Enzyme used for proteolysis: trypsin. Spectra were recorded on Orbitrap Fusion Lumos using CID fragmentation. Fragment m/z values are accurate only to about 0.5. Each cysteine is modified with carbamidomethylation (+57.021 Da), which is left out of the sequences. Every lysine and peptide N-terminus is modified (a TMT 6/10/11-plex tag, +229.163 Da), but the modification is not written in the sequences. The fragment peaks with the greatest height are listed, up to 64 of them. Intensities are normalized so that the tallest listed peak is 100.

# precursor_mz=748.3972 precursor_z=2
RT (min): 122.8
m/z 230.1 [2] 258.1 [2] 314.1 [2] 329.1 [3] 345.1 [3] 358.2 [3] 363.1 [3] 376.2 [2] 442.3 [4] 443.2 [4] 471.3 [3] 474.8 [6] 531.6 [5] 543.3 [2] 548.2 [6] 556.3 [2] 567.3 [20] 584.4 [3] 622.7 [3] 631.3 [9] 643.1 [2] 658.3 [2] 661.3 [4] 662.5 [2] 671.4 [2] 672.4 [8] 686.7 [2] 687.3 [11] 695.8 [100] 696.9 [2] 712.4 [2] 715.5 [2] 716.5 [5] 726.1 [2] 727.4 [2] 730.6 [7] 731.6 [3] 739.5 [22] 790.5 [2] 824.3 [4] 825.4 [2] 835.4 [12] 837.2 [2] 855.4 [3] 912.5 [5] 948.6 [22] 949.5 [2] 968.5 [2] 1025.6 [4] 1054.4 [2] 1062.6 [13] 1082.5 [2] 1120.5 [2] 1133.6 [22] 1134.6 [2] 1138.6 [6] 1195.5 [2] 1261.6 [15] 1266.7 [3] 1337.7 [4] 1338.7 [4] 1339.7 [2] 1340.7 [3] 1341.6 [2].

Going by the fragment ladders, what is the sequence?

The neutral mass is 1494.780 Da for the 2+ precursor at m/z 748.3972.

y ladder as read from the C-terminus, with water plus a proton (19.018) as the base:
y? 363.1: +344.1 = a gap (residues unknown)
y? 548.2: +185.1 = possibly A + N, or G + Q
y? 661.3: +113.1 = L/I
y? 824.3: +163.0 = Y
y? 1054.4: +230.1 = possibly D + D, or E + T, or M + V
Last y ion to whole peptide (MH+): 441.4 = possibly D + P, or L/I + V, after taking off the terminal +229.16

Stepping through the b ions from the N-terminus, beginning from a proton (1.007):
b1 329.1: +328.1 = V with the terminal +229.16
b2 442.3: +113.2 = L/I
b3 543.3: +101.0 = T
b4 672.4: +129.1 = E
b5 835.4: +163.0 = Y
b6 948.6: +113.2 = L/I
b7 1062.6: +114.0 = N
b8 1133.6: +71.0 = A
b9 1261.6: +128.0 = Q
MH+ less water exceeds the last b ion by 216.2, corresponding to possibly D + T, or E + S

From these steps alone: VLTEYLNAQ<gap 216.2>. I and L are not distinguished.

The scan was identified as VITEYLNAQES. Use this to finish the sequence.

216.2 = ES (calculated 216.075)
Whole peptide: calculated 1494.777 Da, measured 1494.780.

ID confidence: high, 99%
Peaks accounted for: {"329.1": "b1", "345.1": "y3-H2O", "363.1": "y3", "442.3": "b2", "543.3": "b3", "548.2": "y5", "661.3": "y6", "672.4": "b4", "739.5": "precursor-H2O²⁺", "824.3": "y7", "825.4": "y7 13C", "835.4": "b5", "948.6": "b6", "949.5": "b6 13C", "1054.4": "y9", "1062.6": "b7", "1133.6": "b8", "1134.6": "b8 13C", "1261.6": "b9"}